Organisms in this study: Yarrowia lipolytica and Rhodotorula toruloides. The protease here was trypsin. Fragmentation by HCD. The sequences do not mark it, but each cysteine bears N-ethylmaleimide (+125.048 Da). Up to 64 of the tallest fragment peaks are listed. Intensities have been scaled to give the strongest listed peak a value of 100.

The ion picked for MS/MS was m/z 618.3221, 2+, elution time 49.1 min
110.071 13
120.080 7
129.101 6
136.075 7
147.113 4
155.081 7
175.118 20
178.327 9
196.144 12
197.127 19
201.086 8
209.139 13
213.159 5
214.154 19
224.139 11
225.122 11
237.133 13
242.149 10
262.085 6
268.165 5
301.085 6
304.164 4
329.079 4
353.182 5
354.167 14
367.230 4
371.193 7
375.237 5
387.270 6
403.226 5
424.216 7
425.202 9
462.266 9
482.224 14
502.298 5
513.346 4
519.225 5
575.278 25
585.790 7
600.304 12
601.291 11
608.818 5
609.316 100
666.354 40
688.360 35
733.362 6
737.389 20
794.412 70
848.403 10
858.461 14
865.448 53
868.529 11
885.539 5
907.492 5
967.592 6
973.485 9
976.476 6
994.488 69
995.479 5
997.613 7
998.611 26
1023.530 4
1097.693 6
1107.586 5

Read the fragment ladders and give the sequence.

Precursor m/z 618.3221, charge 2+, neutral mass 1234.630 Da.

Stepping through the y ions from the C-terminus, beginning from water plus a proton (19.018):
y1 175.118: +156.100 = R
y3 375.237: +200.119 = maybe L/I + S, or T + V; order not shown
y4 462.266: +87.029 = S
y6 666.354: +204.088 = maybe F + G; order not shown
y7 737.389: +71.035 = A
y8 794.412: +57.023 = G
y9 865.448: +71.036 = A
y10 994.488: +129.040 = E
y11 1107.586: +113.098 = L/I
From the final y ion to the whole peptide (MH+): 128.05 = Q

b series, reading in from the N-terminus, initial value a proton (1.007):
b2 242.149: +241.142 = maybe L/I + Q; order not shown
b3 371.193: +129.044 = E

What the steps support is QLEAGA[204.088 Da]S[200.119 Da]R; they leave the rest open. Leu and Ile weigh the same, so both are written L.

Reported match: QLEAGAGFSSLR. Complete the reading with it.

The gap of 204.088 is GF, calculated 204.090.
The gap of 200.119 is SL, calculated 200.116.
Whole peptide: calculated 1234.631 Da, measured 1234.630.

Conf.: 99%
Peaks accounted for: 609.32 [precursor-H2O++] | 794.41 [y8] | 994.49 [y10] | 865.45 [y9] | 666.35 [y6] | 737.39 [y7] | 175.12 [y1] | 214.15 [a2] | 482.22 [b5-NH3] | 354.17 [b3-NH3] | 225.12 [b2-NH3] | 224.14 [b2-H2O] | 242.15 [b2] | 462.27 [y4] | 425.20 [b4-NH3] | 201.09 [int(EA)] | 120.08 [imm. F] | 424.22 [b4-H2O] | 371.19 [b3] | 976.48 [y10-H2O] | 353.18 [b3-H2O] | 1107.59 [y11] | 375.24 [y3]